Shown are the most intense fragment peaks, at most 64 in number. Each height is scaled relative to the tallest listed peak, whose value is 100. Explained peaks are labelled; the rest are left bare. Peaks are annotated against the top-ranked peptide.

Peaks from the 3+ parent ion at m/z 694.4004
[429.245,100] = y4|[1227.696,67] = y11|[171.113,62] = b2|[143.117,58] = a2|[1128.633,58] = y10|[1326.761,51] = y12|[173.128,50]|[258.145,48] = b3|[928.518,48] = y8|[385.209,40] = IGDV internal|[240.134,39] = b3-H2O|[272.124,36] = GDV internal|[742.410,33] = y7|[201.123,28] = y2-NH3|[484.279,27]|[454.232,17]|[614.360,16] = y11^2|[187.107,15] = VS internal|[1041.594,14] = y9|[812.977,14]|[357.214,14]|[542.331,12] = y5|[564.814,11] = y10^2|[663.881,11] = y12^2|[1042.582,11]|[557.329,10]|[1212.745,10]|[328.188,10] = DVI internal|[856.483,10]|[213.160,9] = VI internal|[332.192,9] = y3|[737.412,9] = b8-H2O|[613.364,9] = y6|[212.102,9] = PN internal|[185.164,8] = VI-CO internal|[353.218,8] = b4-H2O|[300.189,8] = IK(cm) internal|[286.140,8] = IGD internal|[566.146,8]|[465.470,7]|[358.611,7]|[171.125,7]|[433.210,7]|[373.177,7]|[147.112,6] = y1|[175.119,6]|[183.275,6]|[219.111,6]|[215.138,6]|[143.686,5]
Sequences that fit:
1. VASIGDVIVVSIK(cm)EALPNAK (fair, 75%)

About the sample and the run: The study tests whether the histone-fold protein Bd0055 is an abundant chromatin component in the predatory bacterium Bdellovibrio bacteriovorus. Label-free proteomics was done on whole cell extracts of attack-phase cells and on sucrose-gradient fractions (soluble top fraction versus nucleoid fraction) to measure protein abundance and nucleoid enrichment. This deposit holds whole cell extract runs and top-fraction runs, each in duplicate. The sample: organism: Bdellovibrio bacteriovorus; material: cells; extract: whole cell extract; method: Q Exactive, HCD, 120 min gradient. Protease: trypsin. Tandem mass spectra were obtained by HCD.